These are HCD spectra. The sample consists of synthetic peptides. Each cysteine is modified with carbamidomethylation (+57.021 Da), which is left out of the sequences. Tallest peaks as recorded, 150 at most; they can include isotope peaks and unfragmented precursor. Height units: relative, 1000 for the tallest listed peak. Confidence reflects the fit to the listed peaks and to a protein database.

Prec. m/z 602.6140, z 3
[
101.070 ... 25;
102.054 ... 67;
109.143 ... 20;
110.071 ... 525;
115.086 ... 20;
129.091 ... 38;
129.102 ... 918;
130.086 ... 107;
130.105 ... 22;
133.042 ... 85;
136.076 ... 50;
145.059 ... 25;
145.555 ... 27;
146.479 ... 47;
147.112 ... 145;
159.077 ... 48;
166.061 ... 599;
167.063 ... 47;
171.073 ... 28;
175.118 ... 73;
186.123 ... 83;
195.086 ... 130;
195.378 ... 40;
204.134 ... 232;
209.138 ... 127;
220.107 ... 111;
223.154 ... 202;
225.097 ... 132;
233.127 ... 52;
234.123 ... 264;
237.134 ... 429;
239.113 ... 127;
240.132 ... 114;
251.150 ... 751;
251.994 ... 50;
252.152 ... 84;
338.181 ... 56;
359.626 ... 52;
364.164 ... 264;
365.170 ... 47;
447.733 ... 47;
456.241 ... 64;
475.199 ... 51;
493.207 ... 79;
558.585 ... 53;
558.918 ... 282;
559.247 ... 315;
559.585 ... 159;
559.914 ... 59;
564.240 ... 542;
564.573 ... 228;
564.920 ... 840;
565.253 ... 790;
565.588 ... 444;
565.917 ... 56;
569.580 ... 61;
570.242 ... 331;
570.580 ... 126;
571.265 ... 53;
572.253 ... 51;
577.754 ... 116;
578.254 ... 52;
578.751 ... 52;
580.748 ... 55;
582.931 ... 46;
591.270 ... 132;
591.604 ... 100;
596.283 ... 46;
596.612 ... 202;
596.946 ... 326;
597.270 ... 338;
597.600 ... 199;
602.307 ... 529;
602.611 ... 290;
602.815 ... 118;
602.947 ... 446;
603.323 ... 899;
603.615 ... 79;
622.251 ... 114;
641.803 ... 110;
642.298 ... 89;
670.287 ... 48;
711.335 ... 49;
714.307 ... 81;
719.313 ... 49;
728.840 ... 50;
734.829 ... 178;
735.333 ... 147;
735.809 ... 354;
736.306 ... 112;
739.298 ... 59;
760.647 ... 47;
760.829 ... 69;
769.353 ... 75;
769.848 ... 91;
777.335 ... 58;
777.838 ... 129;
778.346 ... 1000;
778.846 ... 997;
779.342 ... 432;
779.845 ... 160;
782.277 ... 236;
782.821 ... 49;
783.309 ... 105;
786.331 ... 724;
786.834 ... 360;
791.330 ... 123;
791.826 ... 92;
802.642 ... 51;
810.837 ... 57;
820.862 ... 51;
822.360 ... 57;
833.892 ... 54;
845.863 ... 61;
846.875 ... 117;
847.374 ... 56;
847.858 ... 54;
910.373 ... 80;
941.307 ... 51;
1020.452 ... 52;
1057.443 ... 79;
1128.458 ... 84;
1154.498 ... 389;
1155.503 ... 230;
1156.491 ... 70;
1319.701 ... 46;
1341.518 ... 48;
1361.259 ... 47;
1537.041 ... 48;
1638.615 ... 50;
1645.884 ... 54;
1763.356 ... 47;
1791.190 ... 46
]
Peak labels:
y1: 147.112
y2: 204.134
y3: 364.164
y4: 493.207
y5: 622.251
y6: 782.277
y7: 910.373
y8: 1057.443
y9: 1154.498
y9^2+: 577.754
y10^2+: 641.803
y12^2+: 734.829
y13^2+: 778.346
y14^2+: 846.875
y14^3+: 564.920
b2: 251.150
b3: 338.181
y1-H2O: 129.102
y1-NH3: 130.086
y2-H2O: 186.123
y4-H2O: 475.199
a2: 223.154
precursor-H2O^3+: 596.612
precursor^3+: 602.611
Imm-E: 102.054
Imm-H: 110.071
Imm-C(cam): 133.042
y1-H2O isotope: 130.105
b2 isotope: 252.152
y3 isotope: 365.170
y14^3+ isotope: 565.253
y14^3+ 2nd isotope: 565.588
y14^3+ 3rd isotope: 565.917
y9^2+ isotope: 578.254
y9^2+ 2nd isotope: 578.751
precursor-H2O^3+ isotope: 596.946
precursor^3+ isotope: 602.947
y12^2+ isotope: 735.333
y13^2+ isotope: 778.846
y13^2+ 2nd isotope: 779.342
y13^2+ 3rd isotope: 779.845
y14^2+ isotope: 847.374
y9 isotope: 1155.503
Possible sequences:
1. IHSGEKPFKCEECGK | 99%
Theoretical neutral mass: 1804.8236 Da | Measured neutral mass: 1804.820 Da | Residues the ladder does not order: G4-E5